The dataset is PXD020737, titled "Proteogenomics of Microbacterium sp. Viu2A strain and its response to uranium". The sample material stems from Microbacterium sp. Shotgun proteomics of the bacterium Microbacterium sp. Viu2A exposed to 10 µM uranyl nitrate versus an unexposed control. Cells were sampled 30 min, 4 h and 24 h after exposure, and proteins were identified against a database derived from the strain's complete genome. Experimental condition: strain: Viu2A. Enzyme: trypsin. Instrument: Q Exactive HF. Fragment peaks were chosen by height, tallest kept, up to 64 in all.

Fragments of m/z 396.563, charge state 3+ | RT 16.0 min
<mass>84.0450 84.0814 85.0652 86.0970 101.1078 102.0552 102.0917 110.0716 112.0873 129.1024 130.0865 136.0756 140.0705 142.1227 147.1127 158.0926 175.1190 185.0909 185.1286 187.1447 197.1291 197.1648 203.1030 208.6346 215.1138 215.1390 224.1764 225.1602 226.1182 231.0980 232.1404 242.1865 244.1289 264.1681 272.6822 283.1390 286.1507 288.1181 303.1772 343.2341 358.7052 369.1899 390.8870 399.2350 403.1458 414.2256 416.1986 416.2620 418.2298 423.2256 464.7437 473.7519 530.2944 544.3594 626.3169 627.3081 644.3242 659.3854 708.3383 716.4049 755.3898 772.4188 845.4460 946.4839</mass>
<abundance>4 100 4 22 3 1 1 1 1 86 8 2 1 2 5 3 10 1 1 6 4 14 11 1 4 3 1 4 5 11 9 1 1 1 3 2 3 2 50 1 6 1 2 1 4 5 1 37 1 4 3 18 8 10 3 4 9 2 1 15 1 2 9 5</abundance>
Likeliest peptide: KITEGDKLAGR
P(correct): 99%
Molecular formula: C50H90N16O17
Theoretical neutral mass: 1186.6670 Da
Explained intensity: 73%
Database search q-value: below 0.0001
Neutral mass: 1186.667 Da
Order taken from the database: none
Labelled peaks: [(84.0450, "imm. E-H2O"), (84.0814, "imm. K-NH3"), (86.0970, "imm. L/I"), (101.1078, "a1+"), (102.0552, "imm. E"), (112.0873, "imm. R-NH3"), (158.0926, "y1-NH3+"), (175.1190, "y1+"), (185.1286, "internal LA"), (187.1447, "internal IT-CO"), (197.1291, "internal IT-H2O"), (203.1030, "internal TE-CO"), (208.6346, "y4++"), (215.1138, "y2-NH3+"), (215.1390, "internal IT"), (224.1764, "b2-H2O+"), (225.1602, "b2-NH3+"), (231.0980, "internal TE"), (232.1404, "y2+"), (242.1865, "b2+"), (244.1289, "internal DK"), (264.1681, "y5-NH3++"), (272.6822, "y5++"), (286.1507, "y3-NH3+"), (288.1181, "internal TEG"), (303.1772, "y3+"), (343.2341, "b3+"), (358.7052, "y7++"), (390.8870, "precursor-NH3+++"), (399.2350, "y4-NH3+"), (403.1458, "internal TEGD"), (414.2256, "y8-H2O++"), (416.2620, "y4+"), (423.2256, "y8++"), (464.7437, "y9-H2O++"), (473.7519, "y9++"), (530.2944, "y10++"), (544.3594, "y5+"), (626.3169, "b6-H2O+"), (644.3242, "b6+"), (659.3854, "y6+"), (716.4049, "y7+"), (755.3898, "b7-NH3+"), (772.4188, "b7+"), (845.4460, "y8+")]